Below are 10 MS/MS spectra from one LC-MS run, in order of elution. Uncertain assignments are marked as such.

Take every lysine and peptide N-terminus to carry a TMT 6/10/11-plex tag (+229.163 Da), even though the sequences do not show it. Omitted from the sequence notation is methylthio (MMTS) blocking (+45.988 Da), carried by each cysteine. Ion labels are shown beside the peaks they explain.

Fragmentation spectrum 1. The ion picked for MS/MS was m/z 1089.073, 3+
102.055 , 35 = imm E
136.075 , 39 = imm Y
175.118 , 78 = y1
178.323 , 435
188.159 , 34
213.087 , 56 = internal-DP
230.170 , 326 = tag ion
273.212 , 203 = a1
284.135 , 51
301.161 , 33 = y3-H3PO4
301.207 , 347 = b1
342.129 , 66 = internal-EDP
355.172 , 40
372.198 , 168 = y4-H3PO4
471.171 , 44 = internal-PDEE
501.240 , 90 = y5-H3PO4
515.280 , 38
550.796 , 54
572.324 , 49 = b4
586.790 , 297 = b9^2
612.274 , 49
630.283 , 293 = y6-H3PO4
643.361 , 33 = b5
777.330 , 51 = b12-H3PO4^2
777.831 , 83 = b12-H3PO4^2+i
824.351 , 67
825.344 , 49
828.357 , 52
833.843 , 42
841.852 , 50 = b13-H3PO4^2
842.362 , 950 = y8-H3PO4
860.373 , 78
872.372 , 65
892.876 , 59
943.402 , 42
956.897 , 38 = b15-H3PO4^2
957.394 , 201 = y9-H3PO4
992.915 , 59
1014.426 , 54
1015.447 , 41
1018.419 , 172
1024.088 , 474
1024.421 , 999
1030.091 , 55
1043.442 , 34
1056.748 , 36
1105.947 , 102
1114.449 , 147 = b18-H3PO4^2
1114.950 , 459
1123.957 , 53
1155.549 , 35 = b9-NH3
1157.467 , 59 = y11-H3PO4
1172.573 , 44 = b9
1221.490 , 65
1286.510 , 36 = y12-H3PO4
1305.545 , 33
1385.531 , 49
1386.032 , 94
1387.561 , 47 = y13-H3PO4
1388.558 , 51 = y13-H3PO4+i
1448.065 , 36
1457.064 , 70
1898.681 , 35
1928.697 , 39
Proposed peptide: APSSAREEDCYS(ph)ETEAEDPDEEAGS(ph)R
Posterior probability: 0.99

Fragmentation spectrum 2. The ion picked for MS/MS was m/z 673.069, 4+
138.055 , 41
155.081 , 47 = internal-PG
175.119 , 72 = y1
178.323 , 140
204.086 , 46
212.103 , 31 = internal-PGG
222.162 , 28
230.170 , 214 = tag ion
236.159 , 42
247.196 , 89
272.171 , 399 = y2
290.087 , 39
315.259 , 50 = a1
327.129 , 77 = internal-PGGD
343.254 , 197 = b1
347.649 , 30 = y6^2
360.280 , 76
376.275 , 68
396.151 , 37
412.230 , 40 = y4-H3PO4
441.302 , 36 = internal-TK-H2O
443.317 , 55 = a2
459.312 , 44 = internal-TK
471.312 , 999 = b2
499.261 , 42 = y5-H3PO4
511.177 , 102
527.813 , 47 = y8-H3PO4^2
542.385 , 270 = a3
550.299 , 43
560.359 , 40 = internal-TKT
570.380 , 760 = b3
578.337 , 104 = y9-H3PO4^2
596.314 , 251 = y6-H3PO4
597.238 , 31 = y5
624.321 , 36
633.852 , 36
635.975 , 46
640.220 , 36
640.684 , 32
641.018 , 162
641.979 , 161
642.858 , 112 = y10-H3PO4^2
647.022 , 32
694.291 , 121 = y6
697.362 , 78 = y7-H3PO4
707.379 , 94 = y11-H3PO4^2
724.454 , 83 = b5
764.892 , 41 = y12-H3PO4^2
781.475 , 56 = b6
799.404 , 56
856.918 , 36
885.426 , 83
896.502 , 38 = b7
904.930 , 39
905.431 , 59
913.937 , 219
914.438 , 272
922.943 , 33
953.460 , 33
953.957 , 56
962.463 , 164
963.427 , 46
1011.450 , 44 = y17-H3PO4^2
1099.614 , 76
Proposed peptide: LQVPGGDS(ph)DEETKTPSAS(ph)PR
Posterior probability: 0.98

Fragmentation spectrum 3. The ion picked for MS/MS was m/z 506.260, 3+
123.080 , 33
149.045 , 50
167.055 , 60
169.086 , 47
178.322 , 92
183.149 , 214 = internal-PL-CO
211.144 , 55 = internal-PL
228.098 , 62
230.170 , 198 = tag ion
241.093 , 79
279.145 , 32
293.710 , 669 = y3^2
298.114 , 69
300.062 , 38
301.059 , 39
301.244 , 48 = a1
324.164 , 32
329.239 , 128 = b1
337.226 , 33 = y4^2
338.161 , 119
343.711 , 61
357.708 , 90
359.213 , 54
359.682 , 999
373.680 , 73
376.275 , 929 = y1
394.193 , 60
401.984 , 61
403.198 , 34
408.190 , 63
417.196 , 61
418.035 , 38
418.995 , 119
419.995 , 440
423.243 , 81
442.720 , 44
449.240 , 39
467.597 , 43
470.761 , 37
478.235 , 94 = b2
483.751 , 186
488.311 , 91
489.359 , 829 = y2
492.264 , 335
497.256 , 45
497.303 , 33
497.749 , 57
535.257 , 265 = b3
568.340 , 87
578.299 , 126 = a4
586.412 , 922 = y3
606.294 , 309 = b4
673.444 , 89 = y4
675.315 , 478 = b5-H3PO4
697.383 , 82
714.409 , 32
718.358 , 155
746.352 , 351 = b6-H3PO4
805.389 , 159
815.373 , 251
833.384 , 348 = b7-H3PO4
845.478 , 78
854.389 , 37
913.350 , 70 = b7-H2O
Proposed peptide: VCGAS(ph)ASPLK
Posterior probability: 0.99

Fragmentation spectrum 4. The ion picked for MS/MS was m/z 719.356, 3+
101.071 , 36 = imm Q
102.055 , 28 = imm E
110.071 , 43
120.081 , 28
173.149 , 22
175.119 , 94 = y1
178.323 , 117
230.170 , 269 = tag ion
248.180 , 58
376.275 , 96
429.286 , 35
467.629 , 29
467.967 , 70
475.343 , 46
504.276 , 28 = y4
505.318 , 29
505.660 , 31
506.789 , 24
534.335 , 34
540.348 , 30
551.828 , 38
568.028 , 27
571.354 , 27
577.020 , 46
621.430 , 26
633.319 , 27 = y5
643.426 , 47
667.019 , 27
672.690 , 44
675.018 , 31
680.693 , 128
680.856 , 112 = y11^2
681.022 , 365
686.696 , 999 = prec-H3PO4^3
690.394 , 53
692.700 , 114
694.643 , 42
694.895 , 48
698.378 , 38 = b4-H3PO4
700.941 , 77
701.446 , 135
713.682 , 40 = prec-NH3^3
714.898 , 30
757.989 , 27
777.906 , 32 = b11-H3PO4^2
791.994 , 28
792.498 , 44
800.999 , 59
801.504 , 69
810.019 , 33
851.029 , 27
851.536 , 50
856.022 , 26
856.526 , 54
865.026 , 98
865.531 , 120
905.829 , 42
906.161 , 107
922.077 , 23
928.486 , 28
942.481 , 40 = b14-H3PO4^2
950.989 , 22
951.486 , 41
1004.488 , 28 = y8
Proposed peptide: QRS(ph)DLSRELEEISER
Posterior probability: 0.90

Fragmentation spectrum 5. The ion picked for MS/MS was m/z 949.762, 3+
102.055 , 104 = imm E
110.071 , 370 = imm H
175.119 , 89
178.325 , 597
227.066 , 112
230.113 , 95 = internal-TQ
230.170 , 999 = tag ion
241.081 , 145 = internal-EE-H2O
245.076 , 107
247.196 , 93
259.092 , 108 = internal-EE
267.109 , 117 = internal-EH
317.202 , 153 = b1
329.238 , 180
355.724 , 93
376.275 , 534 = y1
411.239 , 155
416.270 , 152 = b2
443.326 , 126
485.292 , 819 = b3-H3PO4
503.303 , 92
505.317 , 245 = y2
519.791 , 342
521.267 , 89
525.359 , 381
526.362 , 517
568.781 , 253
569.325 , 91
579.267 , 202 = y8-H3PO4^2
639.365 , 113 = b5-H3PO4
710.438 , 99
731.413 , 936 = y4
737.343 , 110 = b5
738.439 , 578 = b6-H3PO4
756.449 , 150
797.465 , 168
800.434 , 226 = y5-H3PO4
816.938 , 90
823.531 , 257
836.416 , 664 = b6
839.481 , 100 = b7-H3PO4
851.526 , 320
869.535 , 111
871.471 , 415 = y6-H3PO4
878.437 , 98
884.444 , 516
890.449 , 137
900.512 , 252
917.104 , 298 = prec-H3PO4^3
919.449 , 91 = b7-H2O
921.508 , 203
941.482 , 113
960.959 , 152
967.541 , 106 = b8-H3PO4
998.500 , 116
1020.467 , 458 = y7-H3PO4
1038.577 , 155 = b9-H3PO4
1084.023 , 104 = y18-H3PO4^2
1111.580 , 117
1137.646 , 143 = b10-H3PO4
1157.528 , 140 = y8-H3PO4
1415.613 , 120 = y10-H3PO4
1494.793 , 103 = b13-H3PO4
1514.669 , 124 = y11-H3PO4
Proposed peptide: SVS(ph)PGVTQAVVEEHCAS(ph)PEEK
Posterior probability: 0.99

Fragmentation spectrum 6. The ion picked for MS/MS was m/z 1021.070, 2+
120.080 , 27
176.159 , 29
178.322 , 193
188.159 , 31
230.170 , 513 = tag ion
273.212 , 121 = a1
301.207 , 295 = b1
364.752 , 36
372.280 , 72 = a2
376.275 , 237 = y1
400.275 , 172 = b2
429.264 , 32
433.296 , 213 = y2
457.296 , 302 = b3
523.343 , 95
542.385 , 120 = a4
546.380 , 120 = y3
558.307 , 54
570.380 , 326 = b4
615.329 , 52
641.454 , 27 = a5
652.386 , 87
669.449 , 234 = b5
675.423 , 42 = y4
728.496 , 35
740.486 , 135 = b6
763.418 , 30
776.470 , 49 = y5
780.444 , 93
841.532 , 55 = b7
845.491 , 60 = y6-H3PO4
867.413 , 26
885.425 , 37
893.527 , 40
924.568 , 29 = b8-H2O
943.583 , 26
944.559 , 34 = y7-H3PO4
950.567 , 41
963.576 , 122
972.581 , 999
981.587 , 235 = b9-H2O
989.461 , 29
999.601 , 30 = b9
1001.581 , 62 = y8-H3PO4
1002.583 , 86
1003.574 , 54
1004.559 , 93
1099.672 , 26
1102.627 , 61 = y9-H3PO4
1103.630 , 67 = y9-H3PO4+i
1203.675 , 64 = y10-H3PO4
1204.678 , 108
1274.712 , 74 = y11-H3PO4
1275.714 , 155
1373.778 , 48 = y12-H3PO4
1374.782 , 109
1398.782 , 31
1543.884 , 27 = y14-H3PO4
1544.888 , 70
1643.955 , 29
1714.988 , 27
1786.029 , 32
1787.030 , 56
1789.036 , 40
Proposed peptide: AVGIVATTGVS(ph)TEIGK
Posterior probability: 0.98

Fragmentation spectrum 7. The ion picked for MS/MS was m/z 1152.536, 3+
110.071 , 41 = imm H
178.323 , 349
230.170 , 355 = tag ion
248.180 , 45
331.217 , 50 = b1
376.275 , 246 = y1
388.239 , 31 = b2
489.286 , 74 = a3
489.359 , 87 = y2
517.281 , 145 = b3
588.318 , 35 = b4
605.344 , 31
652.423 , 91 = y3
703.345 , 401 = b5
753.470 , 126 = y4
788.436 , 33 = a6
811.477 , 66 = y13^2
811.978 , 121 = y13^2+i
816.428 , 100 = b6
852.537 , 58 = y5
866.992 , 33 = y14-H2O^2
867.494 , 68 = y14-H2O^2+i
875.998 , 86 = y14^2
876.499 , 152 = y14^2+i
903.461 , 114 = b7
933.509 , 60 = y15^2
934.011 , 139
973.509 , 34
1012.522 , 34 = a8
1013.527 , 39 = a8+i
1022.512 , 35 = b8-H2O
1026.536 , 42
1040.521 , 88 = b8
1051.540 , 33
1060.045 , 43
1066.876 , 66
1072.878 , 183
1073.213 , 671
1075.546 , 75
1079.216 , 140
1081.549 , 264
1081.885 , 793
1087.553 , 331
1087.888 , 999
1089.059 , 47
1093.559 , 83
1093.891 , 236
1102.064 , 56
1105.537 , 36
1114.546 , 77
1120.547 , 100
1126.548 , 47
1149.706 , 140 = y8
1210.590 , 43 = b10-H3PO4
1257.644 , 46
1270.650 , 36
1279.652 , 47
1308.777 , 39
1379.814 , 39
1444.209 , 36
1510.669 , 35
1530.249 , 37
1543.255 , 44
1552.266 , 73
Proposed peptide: TGEADLSHTS(ph)S(ph)DDESRAGTPSLVTYLK
Posterior probability: 0.40
Could also be: TGEADLSHT(ph)SS(ph)DDESRAGTPSLVTYLK, 0.30; TGEADLSHTS(ph)SDDESRAGT(ph)PSLVTYLK, 0.05; TGEADLSHT(ph)S(ph)SDDESRAGTPSLVTYLK, 0.05

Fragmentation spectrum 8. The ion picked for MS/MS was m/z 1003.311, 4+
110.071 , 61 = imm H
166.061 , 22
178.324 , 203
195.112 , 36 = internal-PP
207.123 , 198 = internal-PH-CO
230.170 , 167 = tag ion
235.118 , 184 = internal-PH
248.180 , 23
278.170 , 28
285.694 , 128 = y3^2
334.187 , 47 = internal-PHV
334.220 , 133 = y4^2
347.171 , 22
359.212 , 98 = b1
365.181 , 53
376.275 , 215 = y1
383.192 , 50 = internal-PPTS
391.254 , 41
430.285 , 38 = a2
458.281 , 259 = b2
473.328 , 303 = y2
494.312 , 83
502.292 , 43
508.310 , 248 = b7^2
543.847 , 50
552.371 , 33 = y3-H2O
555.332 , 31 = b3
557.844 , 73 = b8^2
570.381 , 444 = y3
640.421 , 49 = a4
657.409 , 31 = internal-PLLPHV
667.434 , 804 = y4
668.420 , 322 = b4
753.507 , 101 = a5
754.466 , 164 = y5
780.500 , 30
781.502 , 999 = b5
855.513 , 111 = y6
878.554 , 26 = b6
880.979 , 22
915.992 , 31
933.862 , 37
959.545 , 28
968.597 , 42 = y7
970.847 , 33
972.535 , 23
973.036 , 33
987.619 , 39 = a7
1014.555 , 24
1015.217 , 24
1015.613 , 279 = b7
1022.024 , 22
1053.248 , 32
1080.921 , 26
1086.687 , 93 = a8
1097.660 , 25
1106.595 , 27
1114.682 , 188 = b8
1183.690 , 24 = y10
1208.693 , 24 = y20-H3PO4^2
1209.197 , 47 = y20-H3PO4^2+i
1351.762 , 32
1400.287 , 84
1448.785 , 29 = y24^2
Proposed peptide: EVPLLPHVPPTSPPKS(ph)PVSDTLSGALTSPPPK
Posterior probability: 0.50
Could also be: EVPLLPHVPPTS(ph)PPKSPVSDTLSGALTSPPPK, 0.20; EVPLLPHVPPTSPPKSPVS(ph)DTLSGALTSPPPK, 0.15; EVPLLPHVPPTSPPKSPVSDT(ph)LSGALTSPPPK, 0.05

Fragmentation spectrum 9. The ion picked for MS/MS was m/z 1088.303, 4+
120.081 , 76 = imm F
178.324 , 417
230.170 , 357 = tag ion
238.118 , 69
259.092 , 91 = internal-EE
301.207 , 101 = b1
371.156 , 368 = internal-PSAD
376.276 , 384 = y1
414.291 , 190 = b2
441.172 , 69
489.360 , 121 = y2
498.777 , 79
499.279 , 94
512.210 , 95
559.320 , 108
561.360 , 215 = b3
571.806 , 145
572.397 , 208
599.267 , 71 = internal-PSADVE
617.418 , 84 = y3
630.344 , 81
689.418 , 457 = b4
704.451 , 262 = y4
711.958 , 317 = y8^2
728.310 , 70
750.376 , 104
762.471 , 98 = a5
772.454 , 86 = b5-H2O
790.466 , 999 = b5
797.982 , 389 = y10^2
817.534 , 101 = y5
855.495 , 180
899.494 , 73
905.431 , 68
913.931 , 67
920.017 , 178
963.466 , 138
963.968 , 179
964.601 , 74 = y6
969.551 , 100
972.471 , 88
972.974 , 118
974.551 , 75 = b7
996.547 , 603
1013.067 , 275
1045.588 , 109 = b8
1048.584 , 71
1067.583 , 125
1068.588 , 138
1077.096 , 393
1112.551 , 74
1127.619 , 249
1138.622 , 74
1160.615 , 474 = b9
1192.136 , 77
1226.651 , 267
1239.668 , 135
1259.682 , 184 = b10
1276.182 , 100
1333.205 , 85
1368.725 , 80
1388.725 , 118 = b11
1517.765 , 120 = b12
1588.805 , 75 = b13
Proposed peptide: ALFQTPSADVEEANVSETGAS(ph)VENGDKTFISQLK
Posterior probability: 0.55
Could also be: ALFQTPSADVEEANVS(ph)ETGASVENGDKTFISQLK, 0.30; ALFQTPSADVEEANVSET(ph)GASVENGDKTFISQLK, 0.15

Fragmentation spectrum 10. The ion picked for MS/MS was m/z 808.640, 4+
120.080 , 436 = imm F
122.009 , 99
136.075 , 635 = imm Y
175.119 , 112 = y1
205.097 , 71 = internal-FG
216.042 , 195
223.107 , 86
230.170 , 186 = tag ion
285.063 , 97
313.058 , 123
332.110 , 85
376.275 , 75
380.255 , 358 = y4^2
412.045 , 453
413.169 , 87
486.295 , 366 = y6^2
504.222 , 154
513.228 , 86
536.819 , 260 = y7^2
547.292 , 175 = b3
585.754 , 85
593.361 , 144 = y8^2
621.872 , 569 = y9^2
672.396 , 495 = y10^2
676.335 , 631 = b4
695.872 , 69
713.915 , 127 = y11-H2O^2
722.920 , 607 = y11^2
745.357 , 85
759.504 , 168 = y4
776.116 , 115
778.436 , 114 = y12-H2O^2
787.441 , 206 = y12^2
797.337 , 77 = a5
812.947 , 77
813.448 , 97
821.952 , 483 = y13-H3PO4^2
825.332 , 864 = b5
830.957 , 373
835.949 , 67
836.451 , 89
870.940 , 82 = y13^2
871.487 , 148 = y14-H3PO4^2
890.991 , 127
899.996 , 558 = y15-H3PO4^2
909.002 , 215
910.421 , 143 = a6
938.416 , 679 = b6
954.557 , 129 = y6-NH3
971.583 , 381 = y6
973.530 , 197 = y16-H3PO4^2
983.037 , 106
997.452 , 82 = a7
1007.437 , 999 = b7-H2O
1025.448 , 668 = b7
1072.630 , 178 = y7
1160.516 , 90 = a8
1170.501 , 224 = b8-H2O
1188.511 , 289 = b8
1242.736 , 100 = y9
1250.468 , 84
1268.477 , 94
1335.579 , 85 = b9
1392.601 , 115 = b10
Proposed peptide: STEECLSYFGVS(ph)ETTGLTPDQVKR
Posterior probability: 0.85
Could also be: STEECLSYFGVSET(ph)TGLTPDQVKR, 0.15

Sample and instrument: This sample is of Mus musculus origin. Conditions of this sample: strain: C57BL/6J; material: quadriceps muscle; extract: TiO2 phosphopeptide enrichment (acetyl-lysine flow-through); sex: female; mixed groups: young, aged, aged + Corylin, pooled reference. The peptides come from proteins digested with trypsin. The experiment used Orbitrap Fusion Lumos as its mass spectrometer.